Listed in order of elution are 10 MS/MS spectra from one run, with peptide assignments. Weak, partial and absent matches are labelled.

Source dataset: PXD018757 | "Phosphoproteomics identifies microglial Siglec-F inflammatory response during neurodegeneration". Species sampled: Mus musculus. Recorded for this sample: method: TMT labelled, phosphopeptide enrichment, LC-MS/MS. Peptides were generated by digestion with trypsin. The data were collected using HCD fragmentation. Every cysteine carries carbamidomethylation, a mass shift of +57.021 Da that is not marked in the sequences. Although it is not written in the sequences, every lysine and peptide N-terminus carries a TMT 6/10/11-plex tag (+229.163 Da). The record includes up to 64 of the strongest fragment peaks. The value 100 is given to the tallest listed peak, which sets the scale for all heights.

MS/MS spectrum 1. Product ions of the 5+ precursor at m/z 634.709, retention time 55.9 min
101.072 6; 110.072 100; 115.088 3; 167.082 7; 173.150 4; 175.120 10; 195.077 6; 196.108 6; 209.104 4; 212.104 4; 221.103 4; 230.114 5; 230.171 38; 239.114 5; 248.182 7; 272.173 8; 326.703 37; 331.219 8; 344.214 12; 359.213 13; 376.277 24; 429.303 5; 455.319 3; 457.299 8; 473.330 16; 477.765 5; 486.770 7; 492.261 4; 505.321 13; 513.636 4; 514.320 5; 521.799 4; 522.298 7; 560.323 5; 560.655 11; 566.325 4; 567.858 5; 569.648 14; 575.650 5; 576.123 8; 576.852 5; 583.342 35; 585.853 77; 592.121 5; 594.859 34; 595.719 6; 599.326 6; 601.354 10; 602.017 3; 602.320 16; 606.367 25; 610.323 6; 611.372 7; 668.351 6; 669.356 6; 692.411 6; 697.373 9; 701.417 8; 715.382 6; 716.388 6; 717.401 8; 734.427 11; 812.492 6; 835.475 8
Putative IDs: {"NLGS(ph)PPKSPT(ph)HAS(ph)PQHTQTEK": "40%", "NLGSPPKS(ph)PT(ph)HAS(ph)PQHTQTEK": "30%", "NLGS(ph)PPKS(ph)PTHAS(ph)PQHTQTEK": "20%"}
The doubt is over which residue is modified.
Neutral mass: 3168.509 Da
Marked peaks (first sequence):
101.072,Q immonium
110.072,H immonium
230.171,intact tag
344.214,b(1)
376.277,y(1)
429.303,a(2)
457.299,b(2)
477.765,y(6)-H2O++
486.770,y(6)++
505.321,y(2)
514.320,b(3)
567.858,b(7)-H3PO4++
583.342,b(4)-H3PO4
599.326,y(8)++
606.367,y(3)
611.372,b(8)-H3PO4++
669.356,y(10)-H3PO4++
717.401,y(4)-NH3
734.427,y(4)
835.475,y(5)

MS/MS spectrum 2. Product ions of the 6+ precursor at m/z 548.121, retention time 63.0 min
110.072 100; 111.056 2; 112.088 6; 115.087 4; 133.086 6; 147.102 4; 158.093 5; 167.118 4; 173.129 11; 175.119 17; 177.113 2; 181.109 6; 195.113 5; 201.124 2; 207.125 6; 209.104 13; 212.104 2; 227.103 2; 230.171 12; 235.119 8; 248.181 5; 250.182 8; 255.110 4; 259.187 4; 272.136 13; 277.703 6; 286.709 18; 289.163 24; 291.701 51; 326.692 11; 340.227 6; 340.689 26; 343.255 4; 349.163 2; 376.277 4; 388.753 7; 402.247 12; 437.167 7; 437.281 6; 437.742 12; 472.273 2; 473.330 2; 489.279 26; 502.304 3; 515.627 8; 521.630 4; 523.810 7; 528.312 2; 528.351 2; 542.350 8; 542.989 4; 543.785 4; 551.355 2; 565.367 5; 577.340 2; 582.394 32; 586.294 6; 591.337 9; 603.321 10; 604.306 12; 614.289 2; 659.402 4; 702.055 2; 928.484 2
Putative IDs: {"LRT(ph)PPPPLPHAHTPNQHHAASIN(deam)SLNR": "40%", "LRT(ph)PPPPLPHAHTPNQHHAASINSLNR as its M+1 isotope": "30%", "LRT(ph)PPPPLPHAHTPN(deam)QHHAASINSLNR": "15%", "something unlisted": "15%"}
The extra dalton could be deamidation or an isotope peak.
Neutral mass: 3282.682 Da
Marked peaks (first sequence):
110.072,H immonium
112.088,R-NH3 immonium
158.093,y(1)-NH3
167.118,int(PP-CO)
173.129,int(SI-CO)
175.119,y(1)
181.109,int(HA-CO)
195.113,int(PP)
201.124,int(SI)
207.125,int(PH-CO)
209.104,int(HA)
212.104,int(PN)
230.171,intact tag
235.119,int(PH)
250.182,b(2)++
272.136,y(2)-NH3
289.163,y(2)
291.701,b(3)-H3PO4++
340.227,b(4)-H3PO4++
340.689,b(3)++
343.255,b(1)
388.753,b(5)-H3PO4++
402.247,y(3)
437.281,b(6)-H3PO4++
437.742,b(5)++
489.279,y(4)
502.304,int(PPPPL)
542.350,b(8)-H3PO4++
582.394,b(3)-H3PO4
586.294,y(5)-H2O
591.337,b(8)++
604.306,y(5)
659.402,b(10)-H3PO4++
928.484,y(9)-H2O

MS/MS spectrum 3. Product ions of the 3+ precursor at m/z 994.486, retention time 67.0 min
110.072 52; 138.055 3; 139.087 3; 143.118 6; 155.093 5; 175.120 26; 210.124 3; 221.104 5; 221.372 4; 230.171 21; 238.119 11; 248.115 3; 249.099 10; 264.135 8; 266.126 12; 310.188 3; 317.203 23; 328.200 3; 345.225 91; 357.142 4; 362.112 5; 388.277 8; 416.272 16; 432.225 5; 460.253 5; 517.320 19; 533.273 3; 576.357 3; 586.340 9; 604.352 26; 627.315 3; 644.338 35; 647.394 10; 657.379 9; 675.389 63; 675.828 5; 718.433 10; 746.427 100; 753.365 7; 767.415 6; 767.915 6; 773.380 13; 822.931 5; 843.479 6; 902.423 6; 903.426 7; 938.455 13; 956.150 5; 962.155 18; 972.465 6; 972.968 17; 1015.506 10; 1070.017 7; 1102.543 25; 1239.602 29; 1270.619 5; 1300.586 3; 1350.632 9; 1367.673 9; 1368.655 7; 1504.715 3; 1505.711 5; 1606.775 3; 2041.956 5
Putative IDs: {"SVTSAAPPSPATTHQHS(ph)LEEPSN(deam)GIR": "90%"}
Share of listed intensity explained: 70%
Neutral mass: 2980.436 Da
Order taken from the database: P8-H14, Q15-S17, P21-S22, G24-I25
Marked peaks:
110.072,H immonium
175.120,y(1)
230.171,intact tag
266.126,int(HQ)
317.203,b(1)
328.200,y(3)-NH3
345.225,y(3)
357.142,int(PSN(deam)G)
388.277,a(2)
416.272,b(2)
460.253,y(4)
517.320,b(3)
576.357,a(4)
586.340,b(4)-H2O
604.352,b(4)
627.315,y(6)-NH3
644.338,y(6)
647.394,a(5)
657.379,b(5)-H2O
675.389,b(5)
718.433,a(6)
746.427,b(6)
767.915,b(14)++
773.380,y(7)
822.931,b(15)-H2O++
843.479,b(7)
902.423,y(8)
903.426,y(8) isotope
972.465,y(18)-H3PO4++
1015.506,y(9)

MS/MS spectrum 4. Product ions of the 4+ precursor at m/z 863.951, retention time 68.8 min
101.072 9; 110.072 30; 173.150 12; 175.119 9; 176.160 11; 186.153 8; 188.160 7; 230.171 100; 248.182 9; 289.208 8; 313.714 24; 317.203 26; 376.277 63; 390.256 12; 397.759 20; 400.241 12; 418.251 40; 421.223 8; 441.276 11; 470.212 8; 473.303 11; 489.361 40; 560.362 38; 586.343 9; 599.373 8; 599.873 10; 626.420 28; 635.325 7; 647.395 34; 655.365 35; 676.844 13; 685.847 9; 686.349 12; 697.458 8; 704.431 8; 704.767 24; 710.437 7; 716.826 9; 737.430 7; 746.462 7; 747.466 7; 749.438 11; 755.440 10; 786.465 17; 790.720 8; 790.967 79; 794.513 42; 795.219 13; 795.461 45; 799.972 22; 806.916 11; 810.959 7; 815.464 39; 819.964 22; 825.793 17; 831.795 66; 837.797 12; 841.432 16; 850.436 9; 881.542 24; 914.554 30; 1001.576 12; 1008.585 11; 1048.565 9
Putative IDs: {"STPAS(ph)PVQS(ph)PS(ph)KAGTKSPAVSPSK": "45%", "STPAS(ph)PVQS(ph)PSKAGT(ph)KSPAVSPSK": "25%", "STPAS(ph)PVQS(ph)PSKAGTKS(ph)PAVSPSK": "15%", "something unlisted": "15%"}
The doubt is over which residue is modified.
Neutral mass: 3451.775 Da
Marked peaks (first sequence):
101.072,Q immonium
230.171,intact tag
289.208,a(1)
317.203,b(1)
376.277,y(1)
390.256,a(2)
400.241,b(2)-H2O
418.251,b(2)
560.362,y(3)
586.343,b(4)
647.395,y(4)
655.365,b(5)-H3PO4
746.462,y(5)
914.554,y(7)
1001.576,y(8)

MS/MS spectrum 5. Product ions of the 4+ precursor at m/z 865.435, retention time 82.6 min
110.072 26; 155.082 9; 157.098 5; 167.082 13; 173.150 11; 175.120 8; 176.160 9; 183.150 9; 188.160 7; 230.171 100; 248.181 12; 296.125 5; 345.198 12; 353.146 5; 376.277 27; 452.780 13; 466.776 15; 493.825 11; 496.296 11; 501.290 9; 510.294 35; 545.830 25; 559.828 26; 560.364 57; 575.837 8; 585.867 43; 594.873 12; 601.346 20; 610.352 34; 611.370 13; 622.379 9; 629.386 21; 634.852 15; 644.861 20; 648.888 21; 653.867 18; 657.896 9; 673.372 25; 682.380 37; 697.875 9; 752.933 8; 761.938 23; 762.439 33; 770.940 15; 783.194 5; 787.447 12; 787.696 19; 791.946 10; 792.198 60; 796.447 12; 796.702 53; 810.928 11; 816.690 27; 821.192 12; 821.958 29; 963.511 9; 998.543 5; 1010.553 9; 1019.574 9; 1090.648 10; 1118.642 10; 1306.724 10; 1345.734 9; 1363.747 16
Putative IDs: {"DKTESVTSGPLS(ph)PEGS(ph)PSKS(ph)PSK": "98%"}
Share of listed intensity explained: 56%
Neutral mass: 3457.711 Da
Order taken from the database: K2-E4, P10-L11, S12-S16, P17-S20, P21-S22
Marked peaks:
155.082,int(GP)
230.171,intact tag
345.198,b(1)
376.277,y(1)
466.776,b(4)++
493.825,y(5)-H3PO4++
501.290,b(5)-H2O++
510.294,b(5)++
559.828,b(6)++
560.364,y(3)
585.867,y(7)-H3PO4++
601.346,b(7)-H2O++
610.352,b(7)++
629.386,y(4)-H3PO4
634.852,y(7)++
644.861,b(8)-H2O++
653.867,b(8)++
673.372,b(9)-H2O++
682.380,b(9)++
697.875,y(9)-H3PO4++
787.447,b(11)++
810.928,y(11)-H3PO4++
821.958,b(12)-H3PO4++
963.511,b(15)-H3PO4++
1019.574,b(5)
1090.648,a(6)
1118.642,b(6)
1306.724,b(8)
1345.734,b(9)-H2O
1363.747,b(9)

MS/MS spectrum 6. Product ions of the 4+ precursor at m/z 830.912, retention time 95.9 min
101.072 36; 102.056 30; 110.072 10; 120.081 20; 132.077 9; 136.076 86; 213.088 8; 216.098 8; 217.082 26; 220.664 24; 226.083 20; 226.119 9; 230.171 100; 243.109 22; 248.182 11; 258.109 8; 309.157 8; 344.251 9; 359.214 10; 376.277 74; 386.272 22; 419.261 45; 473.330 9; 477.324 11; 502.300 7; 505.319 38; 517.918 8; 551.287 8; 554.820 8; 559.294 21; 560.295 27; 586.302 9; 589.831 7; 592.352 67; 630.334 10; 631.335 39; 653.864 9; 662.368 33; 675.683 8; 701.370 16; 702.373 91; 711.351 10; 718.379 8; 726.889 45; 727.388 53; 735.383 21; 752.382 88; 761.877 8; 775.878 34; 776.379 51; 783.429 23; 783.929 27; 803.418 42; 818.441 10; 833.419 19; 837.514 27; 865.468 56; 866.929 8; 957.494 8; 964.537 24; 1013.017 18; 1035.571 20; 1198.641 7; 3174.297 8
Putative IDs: {"RPVSVS(ph)PSSSQEISENQYAVICSEK as its M+1 isotope": "50%", "RPVS(ph)VSPSSSQEISEN(deam)QYAVICSEK": "35%", "RPVS(ph)VSPSSSQEISENQ(deam)YAVICSEK": "10%", "RPVS(ph)VSPSSSQEISENQYAVICSEK as its M+1 isotope": "5%"}
Neutral mass: 3319.619 Da (M+1 peak)
Marked peaks (first sequence):
101.072,Q immonium
102.056,E immonium
136.076,Y immonium
216.098,int(SQ)
217.082,int(SE)
230.171,intact tag
243.109,int(NQ)
258.109,int(QE)
376.277,y(1)
386.272,b(1)
419.261,b(6)-H3PO4++
505.319,y(2)
551.287,b(8)-H2O++
554.820,b(9)-H3PO4++
560.295,b(8)++
592.352,y(3)
662.368,b(11)-H3PO4++
711.351,b(11)++
726.889,b(12)-H3PO4++
727.388,b(12)-H3PO4++ isotope
752.382,y(4)
775.878,b(12)++
776.379,b(12)++ isotope
783.429,b(13)-H3PO4++
783.929,b(13)-H3PO4++ isotope
837.514,b(6)-H3PO4
865.468,y(5)
866.929,b(14)-H2O++
964.537,y(6)
1035.571,y(7)
1198.641,y(8)

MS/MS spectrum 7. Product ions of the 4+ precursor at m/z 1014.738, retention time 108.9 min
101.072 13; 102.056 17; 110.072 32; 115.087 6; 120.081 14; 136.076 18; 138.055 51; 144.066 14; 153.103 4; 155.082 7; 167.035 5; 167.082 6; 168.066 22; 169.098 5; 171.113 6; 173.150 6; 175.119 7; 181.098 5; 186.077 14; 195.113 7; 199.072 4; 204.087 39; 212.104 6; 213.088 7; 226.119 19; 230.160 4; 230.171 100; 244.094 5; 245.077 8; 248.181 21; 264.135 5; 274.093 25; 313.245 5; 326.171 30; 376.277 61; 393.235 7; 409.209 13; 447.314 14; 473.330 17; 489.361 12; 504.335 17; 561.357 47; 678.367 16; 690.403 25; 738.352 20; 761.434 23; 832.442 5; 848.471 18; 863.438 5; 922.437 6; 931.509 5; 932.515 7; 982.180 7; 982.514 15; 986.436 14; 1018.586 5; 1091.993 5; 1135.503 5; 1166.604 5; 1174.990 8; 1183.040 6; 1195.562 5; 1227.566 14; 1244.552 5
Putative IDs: {"YTEDM(ox)TPTEQT(ph)PRGSMESLALSNATGLSAEGGAK as its M+1 isotope": "25%", "YTEDM(ox)TPTEQTPRGSMESLALS(ph)NATGLSAEGGAK as its M+1 isotope": "10%", "YTEDM(ox)TPT(ph)EQTPRGSMESLALSNATGLSAEGGAK as its M+1 isotope": "10%", "YTEDM(ox)TPTEQTPRGSMES(ph)LALSNATGLSAEGGAK as its M+1 isotope": "10%", "something unlisted": "45%"}
The doubt is over which residue is modified.
Neutral mass: 4054.923 Da (M+1 peak)
Marked peaks (first sequence):
101.072,Q immonium
102.056,E immonium
136.076,Y immonium
230.171,intact tag
244.094,int(EGG)
376.277,y(1)
393.235,b(1)
447.314,y(2)
504.335,y(3)
561.357,y(4)
690.403,y(5)
738.352,b(4)
761.434,y(6)
848.471,y(7)
922.437,b(6)-CH4SO
986.436,b(6)
1174.990,b(18)-H2O++

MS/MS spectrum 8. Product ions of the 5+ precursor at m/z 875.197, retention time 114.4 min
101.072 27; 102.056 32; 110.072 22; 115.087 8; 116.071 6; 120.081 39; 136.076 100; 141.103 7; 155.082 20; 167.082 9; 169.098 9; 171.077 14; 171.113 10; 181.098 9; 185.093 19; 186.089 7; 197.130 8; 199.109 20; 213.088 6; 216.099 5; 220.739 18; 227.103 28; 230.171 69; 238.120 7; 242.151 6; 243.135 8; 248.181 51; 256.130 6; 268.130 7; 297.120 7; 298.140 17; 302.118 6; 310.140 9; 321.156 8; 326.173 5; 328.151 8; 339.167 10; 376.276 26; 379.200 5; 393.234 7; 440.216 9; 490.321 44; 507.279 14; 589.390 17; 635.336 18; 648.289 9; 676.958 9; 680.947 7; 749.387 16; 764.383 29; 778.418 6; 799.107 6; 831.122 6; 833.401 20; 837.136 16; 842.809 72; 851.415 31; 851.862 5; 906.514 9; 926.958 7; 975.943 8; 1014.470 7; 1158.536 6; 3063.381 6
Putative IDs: {"YNQESYGSSGGYSQQANLGPTSDEFGQQPSGPTSFNNQI as its M+1 isotope": "20%", "YNQESYGSSGGYSQQANLGPTSDEFGQQPSGPTSFNN(deam)QI": "10%", "YNQESYGSSGGYSQQANLGPTSDEFGQQPSGPTSFN(deam)NQI": "10%", "YNQESYGSSGGYSQQAN(deam)LGPTSDEFGQQPSGPTSFNNQI": "10%", "something unlisted": "50%"}
The extra dalton could be deamidation or an isotope peak.
Neutral mass: 4370.949 Da (M+1 peak)
Marked peaks (first sequence):
101.072,Q immonium
102.056,E immonium
120.081,F immonium
136.076,Y immonium
230.171,intact tag
238.120,int(GPT-H2O)
242.151,y(2)-H2O
243.135,y(2)-NH3
256.130,int(GPT)
339.167,int(PSGP)
393.234,b(1)
440.216,int(PSGPT)
507.279,b(2)
635.336,b(3)
764.383,b(4)
833.401,b(5)-H2O
851.415,b(5)
1014.470,b(6)
1158.536,b(8)

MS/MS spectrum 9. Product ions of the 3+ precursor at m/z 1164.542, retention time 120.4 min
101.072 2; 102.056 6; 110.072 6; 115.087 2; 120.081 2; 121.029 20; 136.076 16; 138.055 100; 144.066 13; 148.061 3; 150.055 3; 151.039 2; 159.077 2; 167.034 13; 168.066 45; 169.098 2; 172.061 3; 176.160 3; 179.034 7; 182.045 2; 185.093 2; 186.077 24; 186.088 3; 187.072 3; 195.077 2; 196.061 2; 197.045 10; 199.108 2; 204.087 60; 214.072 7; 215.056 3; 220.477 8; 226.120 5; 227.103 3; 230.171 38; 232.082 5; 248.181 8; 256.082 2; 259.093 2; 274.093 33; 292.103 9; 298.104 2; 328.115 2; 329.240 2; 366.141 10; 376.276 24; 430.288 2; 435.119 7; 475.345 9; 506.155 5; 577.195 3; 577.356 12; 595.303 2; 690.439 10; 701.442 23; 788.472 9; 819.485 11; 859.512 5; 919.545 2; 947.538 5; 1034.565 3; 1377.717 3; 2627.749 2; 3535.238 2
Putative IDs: {"SLFLEQSSAGQYTNSDEEDGY(ph)ASPEVK as its M+2 isotope": "25%", "SLFLEQSSAGQYTNS(ph)DEEDGYASPEVK as its M+2 isotope": "25%", "SLFLEQSSAGQYT(ph)NSDEEDGYASPEVK as its M+2 isotope": "20%", "SLFLEQSSAGQY(ph)TNSDEEDGYASPEVK as its M+2 isotope": "15%", "something unlisted": "15%"}
The doubt is over which residue is modified.
Neutral mass: 3490.604 Da (M+2 peak)
Marked peaks (first sequence):
101.072,Q immonium
102.056,E immonium
120.081,F immonium
136.076,Y immonium
230.171,intact tag
376.276,y(1)
430.288,b(2)
475.345,y(2)
577.356,b(3)
690.439,b(4)
701.442,y(4)
788.472,y(5)
819.485,b(5)
859.512,y(6)
919.545,a(6)
947.538,b(6)
1034.565,b(7)
1377.717,b(11)

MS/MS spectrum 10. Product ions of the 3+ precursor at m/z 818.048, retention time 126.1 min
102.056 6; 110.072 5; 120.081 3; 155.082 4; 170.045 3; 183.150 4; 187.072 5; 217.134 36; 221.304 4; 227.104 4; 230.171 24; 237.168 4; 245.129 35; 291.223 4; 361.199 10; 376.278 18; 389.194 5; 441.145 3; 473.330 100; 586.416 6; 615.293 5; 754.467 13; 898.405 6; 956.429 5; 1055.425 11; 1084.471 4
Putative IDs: {"NISNMSNMNSSRMDS(ph)PK as its M+1 isotope": "35%", "NIS(ph)NMSNMNSSRMDSPK as its M+1 isotope": "5%", "something unlisted": "60%"}
The doubt is over which residue is modified.
Neutral mass: 2451.122 Da (M+1 peak)
Marked peaks (first sequence):
230.171,intact tag
237.168,y(2)++
376.278,y(1)
473.330,y(2)